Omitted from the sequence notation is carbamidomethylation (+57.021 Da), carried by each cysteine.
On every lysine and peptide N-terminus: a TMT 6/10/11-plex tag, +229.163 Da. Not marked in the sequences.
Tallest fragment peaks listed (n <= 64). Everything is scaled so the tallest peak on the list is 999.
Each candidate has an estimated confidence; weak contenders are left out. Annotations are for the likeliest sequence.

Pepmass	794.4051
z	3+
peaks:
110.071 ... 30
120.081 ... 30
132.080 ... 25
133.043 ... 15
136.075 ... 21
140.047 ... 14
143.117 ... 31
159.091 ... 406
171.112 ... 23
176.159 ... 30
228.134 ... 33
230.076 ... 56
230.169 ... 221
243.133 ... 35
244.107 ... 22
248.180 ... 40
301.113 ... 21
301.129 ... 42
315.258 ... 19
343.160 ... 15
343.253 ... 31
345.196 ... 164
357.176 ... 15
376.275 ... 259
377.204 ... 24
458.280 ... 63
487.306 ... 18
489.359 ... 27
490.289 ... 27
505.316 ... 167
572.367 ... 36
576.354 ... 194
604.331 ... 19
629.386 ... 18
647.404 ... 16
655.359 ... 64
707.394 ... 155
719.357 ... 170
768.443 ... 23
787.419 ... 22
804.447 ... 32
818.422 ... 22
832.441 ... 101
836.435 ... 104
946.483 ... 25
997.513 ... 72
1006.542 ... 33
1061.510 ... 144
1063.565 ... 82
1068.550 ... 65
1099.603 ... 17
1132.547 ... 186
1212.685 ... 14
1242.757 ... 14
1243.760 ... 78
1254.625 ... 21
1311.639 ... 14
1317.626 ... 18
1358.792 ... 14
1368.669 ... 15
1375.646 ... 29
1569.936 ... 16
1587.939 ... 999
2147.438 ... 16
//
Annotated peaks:
376.275	y1
505.316	y2
576.354	y3
707.394	y4
836.435	y5
1006.542	y7
1063.565	y8
377.204	b1
490.289	b2
604.331	b3
719.357	b4
832.441	b5
946.483	b6
1061.510	b7
1132.547	b8
1375.646	b10
487.306	y2-H2O
345.196	y4-H2O(2+)
818.422	y5-H2O
655.359	b4-CH4SO
768.443	b5-CH4SO
997.513	b7-CH4SO
1068.550	b8-CH4SO
1254.625	b9-CH4SO
1368.669	b11-CH4SO
804.447	a5
143.117	int. GL-CO
171.112	int. GL
228.134	int. IN
230.076	int. ND
243.133	int. LE
244.107	int. WG
301.113	int. NDA
301.129	int. WGG
343.160	int. IND
357.176	int. GGLE
159.091	Imm-W
230.169	tag ion
Sequences that fit:
1) M[Oxidation]INDINDAWGGLEMAEK (prob. 99%)
Modified residues: oxidation on M1 | Chemical formula: C97[13C]8H167N23[15N]2O33S2 | Calculated mass: 2380.1809 Da | Bonds covered: 15 of 16 | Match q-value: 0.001 | Observed mass: 2380.193 Da

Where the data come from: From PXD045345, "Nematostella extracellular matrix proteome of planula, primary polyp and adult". Organism of origin: Nematostella vectensis. The sample: material: decellularized mesoglea (extracellular matrix). The digesting enzyme was trypsin. Instrument = Q Exactive.